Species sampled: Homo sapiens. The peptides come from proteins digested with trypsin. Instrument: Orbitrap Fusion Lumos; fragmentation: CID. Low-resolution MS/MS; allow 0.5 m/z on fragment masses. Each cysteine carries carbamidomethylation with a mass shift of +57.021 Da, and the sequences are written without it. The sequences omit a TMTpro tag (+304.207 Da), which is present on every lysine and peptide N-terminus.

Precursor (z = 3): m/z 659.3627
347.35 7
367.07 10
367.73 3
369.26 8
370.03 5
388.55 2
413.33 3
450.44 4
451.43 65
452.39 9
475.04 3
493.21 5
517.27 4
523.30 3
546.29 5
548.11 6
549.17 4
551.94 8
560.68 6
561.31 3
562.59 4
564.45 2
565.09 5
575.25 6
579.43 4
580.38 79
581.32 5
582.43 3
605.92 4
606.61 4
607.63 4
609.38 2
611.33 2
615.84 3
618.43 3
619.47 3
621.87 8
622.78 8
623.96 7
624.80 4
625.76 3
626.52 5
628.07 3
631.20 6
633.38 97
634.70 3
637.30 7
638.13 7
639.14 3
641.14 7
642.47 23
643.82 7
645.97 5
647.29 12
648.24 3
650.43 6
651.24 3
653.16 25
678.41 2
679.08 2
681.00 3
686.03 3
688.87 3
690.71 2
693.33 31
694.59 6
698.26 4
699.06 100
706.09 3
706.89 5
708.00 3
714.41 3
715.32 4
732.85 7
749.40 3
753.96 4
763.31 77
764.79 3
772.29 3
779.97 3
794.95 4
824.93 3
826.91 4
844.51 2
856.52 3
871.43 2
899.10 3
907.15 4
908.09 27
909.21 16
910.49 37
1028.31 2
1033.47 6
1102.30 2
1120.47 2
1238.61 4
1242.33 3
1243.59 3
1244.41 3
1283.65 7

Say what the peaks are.
y1 451.43
y1 isotope 452.39
b7-H2O++ 551.94
y2 580.38
y2 isotope 581.32
b8-H2O++ 633.38
b8++ 642.47
y3 693.33
b9++ 699.06
b10++ 763.31
y4 856.52
b6 1033.47
b8 1283.65

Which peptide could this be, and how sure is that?
- LEELDESYIEK (very strong)